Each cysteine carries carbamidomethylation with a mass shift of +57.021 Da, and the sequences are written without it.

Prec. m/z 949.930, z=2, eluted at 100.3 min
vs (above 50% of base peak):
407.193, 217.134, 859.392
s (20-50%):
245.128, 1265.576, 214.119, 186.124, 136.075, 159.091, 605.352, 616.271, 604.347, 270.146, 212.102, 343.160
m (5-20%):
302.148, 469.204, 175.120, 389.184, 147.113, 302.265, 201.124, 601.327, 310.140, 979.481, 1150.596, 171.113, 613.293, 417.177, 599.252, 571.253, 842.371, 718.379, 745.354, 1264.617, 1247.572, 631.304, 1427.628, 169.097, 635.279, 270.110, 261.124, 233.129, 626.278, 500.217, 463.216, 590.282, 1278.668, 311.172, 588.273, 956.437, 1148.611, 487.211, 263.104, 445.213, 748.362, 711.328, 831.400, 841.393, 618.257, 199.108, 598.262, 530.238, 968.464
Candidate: NVEGSFPGDFTLGGNPFGS
Conf.: good, 90%
Other possibilities: n/a
Matched intensity: 36%; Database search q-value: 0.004; Peptide ends: one end was not made by the enzyme
Fragment ions: 186.124 [a2]; 214.119 [b2]; 270.110 [internal PGD]; 302.148 [internal FPG]; 310.140 [y3]; 343.160 [b3]; 389.184 [y4-H2O]; 407.193 [y4]; 417.177 [internal FPGD]; 469.204 [b5-H2O]; 487.211 [b5]; 616.271 [b6-H2O]; 618.257 [y7-NH3]; 631.304 [internal PGDFTL]; 635.279 [y7]; 748.362 [y8]; 831.400 [y9-H2O]; 1265.576 [y13]

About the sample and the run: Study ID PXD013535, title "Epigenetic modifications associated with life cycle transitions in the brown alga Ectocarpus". The biological source of the sample is Ectocarpus siliculosus. Experimental condition: strain: Ec32; material: histones from isolated nuclei; extract: acid-extracted histones, SDS-PAGE gel band, protease digest. Proteolytic enzyme: trypsin. Spectra were acquired by HCD fragmentation; the instrument was Q Exactive HF-X.